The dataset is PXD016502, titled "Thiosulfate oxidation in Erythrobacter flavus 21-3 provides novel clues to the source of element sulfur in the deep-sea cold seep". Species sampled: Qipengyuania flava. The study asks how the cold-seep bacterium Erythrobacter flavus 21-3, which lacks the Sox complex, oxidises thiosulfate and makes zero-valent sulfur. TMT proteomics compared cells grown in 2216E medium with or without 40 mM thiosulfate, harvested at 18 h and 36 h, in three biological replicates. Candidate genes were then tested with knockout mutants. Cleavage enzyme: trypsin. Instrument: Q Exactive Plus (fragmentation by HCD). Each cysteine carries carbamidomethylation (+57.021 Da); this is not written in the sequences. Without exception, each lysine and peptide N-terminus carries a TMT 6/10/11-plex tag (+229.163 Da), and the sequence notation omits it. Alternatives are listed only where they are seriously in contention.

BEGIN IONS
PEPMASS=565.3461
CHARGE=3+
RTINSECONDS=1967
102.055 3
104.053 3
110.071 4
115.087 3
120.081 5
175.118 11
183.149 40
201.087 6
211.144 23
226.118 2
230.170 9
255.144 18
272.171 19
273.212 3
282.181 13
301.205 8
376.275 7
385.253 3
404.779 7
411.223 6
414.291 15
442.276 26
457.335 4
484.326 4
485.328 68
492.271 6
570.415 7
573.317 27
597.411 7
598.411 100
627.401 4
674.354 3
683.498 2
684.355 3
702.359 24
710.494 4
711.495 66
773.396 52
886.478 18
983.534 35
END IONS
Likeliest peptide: ALALLPLAEMGIPR
ID confidence: 99%
Could also be: none
Formula: C75[13C]4H137N18[15N]O19S | Monoisotopic mass: 1693.0163 Da | Precursor mass error: +0.1 ppm | Intensity explained: 92% | Neutral mass: 1693.016 Da
Fragment assignments:
175.118 → y1
272.171 → y2
385.253 → y3
442.276 → y4
573.317 → y5
702.359 → y6
773.396 → y7
886.478 → y8
983.534 → y9
492.271 → y9^2+
301.205 → b1
414.291 → b2
485.328 → b3
598.411 → b4
711.495 → b5
255.144 → y2-NH3
273.212 → a1
457.335 → a3
570.415 → a4
683.498 → a5
183.149 → LP-CO internal
201.087 → AE internal
211.144 → LP internal
282.181 → PLA internal
411.223 → PLAE internal
102.055 → imm E
104.053 → imm M
230.170 → whole tag